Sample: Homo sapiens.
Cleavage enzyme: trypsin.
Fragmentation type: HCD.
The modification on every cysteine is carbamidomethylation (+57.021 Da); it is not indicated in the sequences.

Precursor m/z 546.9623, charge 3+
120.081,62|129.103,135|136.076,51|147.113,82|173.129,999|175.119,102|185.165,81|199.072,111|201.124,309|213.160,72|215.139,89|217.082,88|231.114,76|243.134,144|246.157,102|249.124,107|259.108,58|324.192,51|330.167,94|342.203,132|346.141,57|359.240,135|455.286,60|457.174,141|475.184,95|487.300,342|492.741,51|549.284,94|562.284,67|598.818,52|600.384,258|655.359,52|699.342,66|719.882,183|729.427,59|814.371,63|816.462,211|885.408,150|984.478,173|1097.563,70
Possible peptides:
  TVELVIVADHSEAQK	very high
Modifications: none | Theoretical neutral mass: 1637.8625 Da | Precursor error: +1.6 ppm | Bond coverage: 10 of 14 | Organism: Homo sapiens | Order not shown by the fragments: T1-V2, S11-Q14
Fragment ions:
120.081,62 none|129.103,135 y1-H2O|136.076,51 none|147.113,82 y1|173.129,999 a2|175.119,102 none|185.165,81 int. LV-CO|199.072,111 int. SE-H2O|201.124,309 b2|213.160,72 int. LV|215.139,89 int. EL-CO|217.082,88 int. SE|231.114,76 none|243.134,144 int. EL|246.157,102 none|249.124,107 none|259.108,58 none|324.192,51 int. VEL-H2O|330.167,94 b3|342.203,132 int. VEL|346.141,57 none|359.240,135 none|455.286,60 int. ELVI|457.174,141 none|475.184,95 none|487.300,342 none|492.741,51 y9++|549.284,94 y10++|562.284,67 y5|598.818,52 y11++|600.384,258 none|655.359,52 y12++|699.342,66 y6|719.882,183 y13++|729.427,59 none|814.371,63 y7|816.462,211 none|885.408,150 y8|984.478,173 y9|1097.563,70 y10